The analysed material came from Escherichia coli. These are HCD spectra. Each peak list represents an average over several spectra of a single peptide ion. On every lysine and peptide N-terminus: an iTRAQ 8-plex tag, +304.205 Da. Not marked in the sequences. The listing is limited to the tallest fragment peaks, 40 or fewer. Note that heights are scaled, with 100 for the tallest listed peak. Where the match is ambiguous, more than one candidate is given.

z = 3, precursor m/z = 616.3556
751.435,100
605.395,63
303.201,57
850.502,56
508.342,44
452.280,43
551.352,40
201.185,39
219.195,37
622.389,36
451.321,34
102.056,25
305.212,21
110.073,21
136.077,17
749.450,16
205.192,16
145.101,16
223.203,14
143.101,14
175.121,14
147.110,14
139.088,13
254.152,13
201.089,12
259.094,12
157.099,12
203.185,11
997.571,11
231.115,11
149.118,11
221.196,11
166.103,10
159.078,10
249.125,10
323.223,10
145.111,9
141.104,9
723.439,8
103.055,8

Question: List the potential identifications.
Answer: FVAEVFTGSPGK
Confidence: almost certain, 99%

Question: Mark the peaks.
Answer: 451.321 is y1, 508.342 is y2, 605.395 is y3, 303.201 is y3^2+, 749.450 is y5, 452.280 is b1, 551.352 is b2, 622.389 is b3, 751.435 is b4, 850.502 is b5, 997.571 is b6, 723.439 is a4, 159.078 is internal TG, 201.089 is internal AE, 231.115 is internal FT-H2O, 249.125 is internal FT, 102.056 is immonium E, 305.212 is tag ion

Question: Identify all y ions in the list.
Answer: y1, y2, y3 and y5.

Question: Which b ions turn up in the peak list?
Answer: b1, b2, b3, b4, b5 and b6.

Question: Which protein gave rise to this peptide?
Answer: ATP synthase subunit beta (atpD, P0ABB4), residues 406 to 417.